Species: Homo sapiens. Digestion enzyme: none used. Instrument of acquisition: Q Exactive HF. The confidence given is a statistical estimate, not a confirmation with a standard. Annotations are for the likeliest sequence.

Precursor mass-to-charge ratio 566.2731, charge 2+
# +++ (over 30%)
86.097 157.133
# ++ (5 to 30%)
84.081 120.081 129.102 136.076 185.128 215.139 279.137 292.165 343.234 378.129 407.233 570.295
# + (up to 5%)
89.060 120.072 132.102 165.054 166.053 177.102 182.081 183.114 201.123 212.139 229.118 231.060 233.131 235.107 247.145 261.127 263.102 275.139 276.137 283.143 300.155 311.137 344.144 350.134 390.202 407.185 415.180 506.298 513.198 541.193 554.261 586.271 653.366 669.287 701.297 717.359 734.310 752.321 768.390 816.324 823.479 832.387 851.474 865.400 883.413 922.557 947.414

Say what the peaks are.
y1 (132.102) | y2 (279.137) | y3 (407.233) | y4 (570.295) | y5 (717.359) | y6 (832.387) | y7 (947.414) | b2 (185.128) | b3 (300.155) | b4 (415.180) | y2-CH4SO (215.139) | y2-H2O (261.127) | y3-CH4SO (343.234) | y3-NH3 (390.202) | y4-CH4SO (506.298) | y5-CH4SO (653.366) | y6-CH4SO (768.390) | y7-CH4SO (883.413) | a2 (157.133) | int. LD-CO (201.123) | int. LD (229.118) | int. DD (231.060) | int. DF-CO (235.107) | int. DF (263.102) | int. KM(+15.99) (276.137) | int. FY-CO (283.143) | int. YK (292.165) | int. FY (311.137) | int. LDD (344.144) | int. DDF (378.129) | int. DDFY (541.193) | int. DFYK (554.261) | int. FYKM(+15.99) (586.271) | imm. K-NH3 (84.081) | imm. L/I (86.097) | imm. F (120.081) | imm. Y (136.076)

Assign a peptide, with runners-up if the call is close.
ALDDFYKM(+15.99)L
Confidence: 0.99

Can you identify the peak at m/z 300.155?
The signal at m/z 300.155 corresponds to b3, namely the first 3 residues (ALD), charge 1+.

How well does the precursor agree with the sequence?
m/z (calc) = 566.2732; error = -0.1 ppm.

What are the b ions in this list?
b2, b3 and b4.

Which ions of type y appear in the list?
y1, y2, y3, y4, y5, y6 and y7.